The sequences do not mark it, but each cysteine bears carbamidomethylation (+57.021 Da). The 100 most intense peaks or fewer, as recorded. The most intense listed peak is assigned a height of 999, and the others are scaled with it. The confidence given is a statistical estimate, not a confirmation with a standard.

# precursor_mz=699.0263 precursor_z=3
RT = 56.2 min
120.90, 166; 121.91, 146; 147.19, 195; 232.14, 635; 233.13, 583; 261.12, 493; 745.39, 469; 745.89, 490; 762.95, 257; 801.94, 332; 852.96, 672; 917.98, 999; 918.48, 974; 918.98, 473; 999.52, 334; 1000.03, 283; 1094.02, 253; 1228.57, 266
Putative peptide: PYMTLGTLRDQVIYPDGR
Reliability: 0.90
Mods: none
Elemental formula: C93H147N25O28S
Share of listed intensity explained: 76%
Bonds covered: 5 of 17
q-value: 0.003
From protein: ATP-binding cassette sub-family D member 3 (ABCD3, P28288)
Position in protein: 512-529
Species: Homo sapiens
Order not fixed by the main ion series: M3-T4, G6-D16, G17-R18
Ions assigned: 232.14 y2, 745.39 y13^2, 801.94 y14^2, 917.98 y16^2, 999.52 y17^2, 261.12 b2, 233.13 a2, 745.89 y13^2+i, 918.48 y16^2+i, 918.98 y16^2+2i, 1000.03 y17^2+i

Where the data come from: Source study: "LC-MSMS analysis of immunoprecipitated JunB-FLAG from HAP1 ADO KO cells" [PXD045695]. Derived from Homo sapiens. Sample conditions: strain: HAP1; material: cells; genotype: ADO knockout, transfected with JUNB-FLAG plasmid; health: chronic myelogenous leukemia derived cell line; treatment: non-targeting control siRNA; dose: 25 nM siRNA; medium: IMDM; extract: JUNB-FLAG immunoprecipitation (Flag-Trap), Arg-C digest. These are HCD spectra acquired on Orbitrap Eclipse.